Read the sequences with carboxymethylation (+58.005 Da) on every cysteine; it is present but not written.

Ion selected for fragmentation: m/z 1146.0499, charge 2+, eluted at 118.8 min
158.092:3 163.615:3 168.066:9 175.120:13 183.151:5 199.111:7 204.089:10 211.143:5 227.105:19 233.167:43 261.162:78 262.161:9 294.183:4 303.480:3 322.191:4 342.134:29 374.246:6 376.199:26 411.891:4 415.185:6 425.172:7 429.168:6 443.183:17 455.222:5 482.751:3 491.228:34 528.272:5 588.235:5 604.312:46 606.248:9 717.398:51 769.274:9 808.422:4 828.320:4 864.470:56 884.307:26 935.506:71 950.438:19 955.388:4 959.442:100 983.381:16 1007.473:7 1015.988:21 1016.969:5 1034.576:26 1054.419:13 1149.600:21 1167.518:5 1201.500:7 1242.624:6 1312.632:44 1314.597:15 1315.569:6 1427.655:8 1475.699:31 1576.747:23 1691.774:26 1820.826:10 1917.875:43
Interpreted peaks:
175.120  y1 +R
376.199  y3 +NS
491.228  y4 +D
604.312  y5 +L
717.398  y6 +L
864.470  y7 +F
935.506  y8 +A
1034.576  y9 +V
1149.600  y10 +D
1312.632  y11 +M[Dioxidation]
1475.699  y12 +Y
1576.747  y13 +T
1691.774  y14 +D
1820.826  y15 +E
1917.875  y16 +P
959.442  y16(2+)
1015.988  y17(2+) +L
261.162  b2 +IF
374.246  b3 +L
1427.655  b12
158.092  y1-NH3
950.438  y16-H2O(2+)
1007.473  y17-NH3(2+)
233.167  a2
199.111  PE-CO internal
227.105  PE internal
342.134  PED internal
443.183  PEDT internal
455.222  LPED internal
606.248  PEDTY internal
Top hit: IFLPEDTYM[Dioxidation]DVAFLLDNSR [probable, 90%]
Molecular formula: C103H155N23O34S
Error: +1.1 ppm
Explained intensity: 81%
Bonds covered: 16 of 18
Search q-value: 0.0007
Precursor neutral mass: 2290.085 Da

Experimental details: Source species: Sus scrofa. Experimental condition: material: small intestinal submucosa; treatment: decellularized (commercial). Enzymatic digestion was performed using trypsin. These spectra were measured on Orbitrap Fusion.